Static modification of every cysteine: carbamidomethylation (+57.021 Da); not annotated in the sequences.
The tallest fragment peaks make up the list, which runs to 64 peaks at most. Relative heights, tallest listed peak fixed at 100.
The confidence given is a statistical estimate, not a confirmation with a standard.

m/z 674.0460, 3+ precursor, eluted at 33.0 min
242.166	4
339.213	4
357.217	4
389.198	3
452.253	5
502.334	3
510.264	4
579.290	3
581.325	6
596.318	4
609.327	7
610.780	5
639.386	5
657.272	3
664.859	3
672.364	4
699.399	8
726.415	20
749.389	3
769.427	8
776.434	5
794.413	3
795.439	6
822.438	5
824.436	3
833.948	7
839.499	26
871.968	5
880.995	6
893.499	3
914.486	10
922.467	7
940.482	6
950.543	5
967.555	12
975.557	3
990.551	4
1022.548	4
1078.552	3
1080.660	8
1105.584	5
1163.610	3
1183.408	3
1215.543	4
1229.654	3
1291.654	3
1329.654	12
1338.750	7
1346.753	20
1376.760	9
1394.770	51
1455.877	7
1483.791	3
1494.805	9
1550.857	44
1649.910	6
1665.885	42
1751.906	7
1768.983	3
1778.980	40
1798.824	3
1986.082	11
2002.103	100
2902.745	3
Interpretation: QILDGVGEQLQISHIELK (confident)
PTMs: none
Formula: C89H150N24O29
Precursor mass error: +8.0 ppm
Bonds covered: 9 of 17
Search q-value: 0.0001
Precursor neutral mass: 2019.116 Da
Order taken from the database: Q1-I2, G5-V6, G7-Q9, H14-K18
Ion assignments:
242.166	4 <unassigned>
339.213	4 <unassigned>
357.217	4 <unassigned>
389.198	3 <unassigned>
452.253	5 <b4-H2O>
502.334	3 <unassigned>
510.264	4 <b5-NH3>
579.290	3 <unassigned>
581.325	6 <unassigned>
596.318	4 <unassigned>
609.327	7 <b6-NH3>
610.780	5 <unassigned>
639.386	5 <y5>
657.272	3 <unassigned>
664.859	3 <unassigned>
672.364	4 <unassigned>
699.399	8 <unassigned>
726.415	20 <y6>
749.389	3 <unassigned>
769.427	8 <unassigned>
776.434	5 <unassigned>
794.413	3 <b8-H2O>
795.439	6 <unassigned>
822.438	5 <unassigned>
824.436	3 <y15-H2O^2>
833.948	7 <unassigned>
839.499	26 <y7>
871.968	5 <b16-H2O^2>
880.995	6 <y16-H2O^2>
893.499	3 <unassigned>
914.486	10 <unassigned>
922.467	7 <b9-H2O>
940.482	6 <b9>
950.543	5 <y8-NH3>
967.555	12 <y8>
975.557	3 <unassigned>
990.551	4 <unassigned>
1022.548	4 <unassigned>
1078.552	3 <unassigned>
1080.660	8 <y9>
1105.584	5 <unassigned>
1163.610	3 <b11-H2O>
1183.408	3 <unassigned>
1215.543	4 <unassigned>
1229.654	3 <unassigned>
1291.654	3 <unassigned>
1329.654	12 <unassigned>
1338.750	7 <unassigned>
1346.753	20 <unassigned>
1376.760	9 <y12-H2O>
1394.770	51 <y12>
1455.877	7 <unassigned>
1483.791	3 <unassigned>
1494.805	9 <unassigned>
1550.857	44 <y14>
1649.910	6 <unassigned>
1665.885	42 <y15>
1751.906	7 <unassigned>
1768.983	3 <unassigned>
1778.980	40 <y16>
1798.824	3 <unassigned>
1986.082	11 <unassigned>
2002.103	100 <unassigned>
2902.745	3 <unassigned>

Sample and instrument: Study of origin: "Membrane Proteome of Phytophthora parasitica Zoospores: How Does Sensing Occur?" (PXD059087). The biological material was derived from Phytophthora nicotianae. Recorded for this sample: material: zoospore flagella membrane fraction; time: zoospore stage; medium: V8 liquid medium, then 2% water agar for 7 days, zoospores released in water; extract: membrane-enriched (Mem-PER), SDS-PAGE gel band in-gel tryptic digest. Digestion of the proteins employed trypsin. Mass spectrometer: timsTOF Pro.